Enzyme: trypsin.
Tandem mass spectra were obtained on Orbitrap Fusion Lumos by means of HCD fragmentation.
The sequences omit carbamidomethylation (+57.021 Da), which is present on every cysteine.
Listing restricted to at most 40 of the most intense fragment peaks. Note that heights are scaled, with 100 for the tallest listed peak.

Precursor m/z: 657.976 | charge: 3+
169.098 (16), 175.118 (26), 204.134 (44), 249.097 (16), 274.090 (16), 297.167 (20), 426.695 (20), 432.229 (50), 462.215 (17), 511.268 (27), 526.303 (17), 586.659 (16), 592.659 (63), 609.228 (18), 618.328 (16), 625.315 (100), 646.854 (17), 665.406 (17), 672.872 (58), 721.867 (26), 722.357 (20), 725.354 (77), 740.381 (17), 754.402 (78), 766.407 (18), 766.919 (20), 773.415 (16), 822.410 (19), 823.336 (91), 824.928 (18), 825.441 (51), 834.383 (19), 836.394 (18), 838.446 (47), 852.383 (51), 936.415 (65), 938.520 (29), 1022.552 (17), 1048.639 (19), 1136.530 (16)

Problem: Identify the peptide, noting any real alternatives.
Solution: RAS(ph)VDVDLLAPRS(ph)PMGK
Confidence: 0.99

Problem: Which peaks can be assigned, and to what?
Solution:
int AP 169.098
y2 204.134
b3-H3PO4 297.167
y7++ 426.695
y4 432.229
y8++ 462.215
b5-H3PO4 511.268
y10-H3PO4++ 526.303
p-H3PO4+++ 625.315
b13-H3PO4++ 721.867
b7-H3PO4 725.354
y7-H3PO4 754.402
b7 823.336
y8-H3PO4 825.441
y7-H2O 834.383
b8-H3PO4 838.446
y7 852.383
b8 936.415
y9-H3PO4 938.520
b10-H3PO4 1022.552

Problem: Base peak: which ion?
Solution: At m/z 625.315: p-H3PO4+++, corresponding to the whole peptide after loss of phosphoric acid.

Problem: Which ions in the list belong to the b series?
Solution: b7 and b8.

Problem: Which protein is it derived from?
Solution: Phospholipid phosphatase-related protein type 3 (Plppr3, Q7TPB0), residues 349 to 365.